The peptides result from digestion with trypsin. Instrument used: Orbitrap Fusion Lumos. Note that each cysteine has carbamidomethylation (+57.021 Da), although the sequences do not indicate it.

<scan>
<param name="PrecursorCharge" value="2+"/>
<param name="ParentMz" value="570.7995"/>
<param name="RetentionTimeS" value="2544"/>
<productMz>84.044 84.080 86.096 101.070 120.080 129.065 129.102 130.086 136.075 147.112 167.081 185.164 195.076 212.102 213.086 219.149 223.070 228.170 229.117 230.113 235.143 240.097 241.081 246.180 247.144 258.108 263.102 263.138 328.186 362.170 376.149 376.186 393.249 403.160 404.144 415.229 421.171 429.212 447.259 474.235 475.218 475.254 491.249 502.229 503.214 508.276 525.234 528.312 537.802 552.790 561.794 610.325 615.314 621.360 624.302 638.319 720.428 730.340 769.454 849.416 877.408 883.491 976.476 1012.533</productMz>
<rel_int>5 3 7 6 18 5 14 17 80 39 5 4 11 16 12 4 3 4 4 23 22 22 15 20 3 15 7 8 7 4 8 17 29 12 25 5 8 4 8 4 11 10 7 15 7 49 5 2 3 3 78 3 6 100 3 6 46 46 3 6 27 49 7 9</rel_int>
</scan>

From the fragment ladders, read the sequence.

The precursor has m/z 570.7995 and charge 2+, which gives a neutral mass of 1139.584 Da.

The y series goes from the C-terminus, and its starting value is water plus a proton (19.018):
y1 147.112: +128.094 = K
y2 246.180: +99.068 = V
y3 393.249: +147.069 = F
y4 508.276: +115.027 = D
y5 621.360: +113.084 = L/I
y6 720.428: +99.068 = V
y7 883.491: +163.063 = Y
y8 1012.533: +129.042 = E
From the last y ion to the intact peptide (MH+): 128.06 = Q

b ions read from the N-terminal end; the starting point is a proton (1.007):
b2 258.108: +257.101 = a gap, perhaps A + W, or C(+57.02) + P, or E + Q
b3 421.171: +163.063 = Y

The peptide QEYVIDFVK is the match, with a theoretical mass of 1139.586 Da. Note that the steps do not separate L from I.

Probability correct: 99%
Ion assignments: [(147.112, "y1+ +K"), (246.180, "y2+ +V"), (393.249, "y3+ +F"), (508.276, "y4+ +D"), (621.360, "y5+ +I"), (720.428, "y6+ +V"), (883.491, "y7+ +Y"), (1012.533, "y8+ +E"), (258.108, "b2+ +QE"), (421.171, "b3+ +Y"), (129.102, "y1-H2O+"), (130.086, "y1-NH3+"), (228.170, "y2-H2O+"), (491.249, "y4-NH3+"), (240.097, "b2-H2O+"), (241.081, "b2-NH3+"), (403.160, "b3-H2O+"), (404.144, "b3-NH3+"), (502.229, "b4-H2O+"), (503.214, "b4-NH3+"), (615.314, "b5-H2O+"), (730.340, "b6-H2O+"), (877.408, "b7-H2O+"), (976.476, "b8-H2O+"), (101.070, "a1+"), (230.113, "a2+"), (561.794, "precursor-H2O++"), (219.149, "internal FV-CO"), (229.117, "internal ID"), (235.143, "internal YV-CO"), (247.144, "internal FV"), (263.102, "internal DF"), (263.138, "internal YV"), (328.186, "internal VID"), (362.170, "internal DFV"), (376.186, "internal IDF"), (475.254, "internal VIDF"), (84.044, "imm(E-H2O)"), (84.080, "imm(K-NH3)"), (86.096, "imm(L/I)"), (120.080, "imm(F)"), (136.075, "imm(Y)")]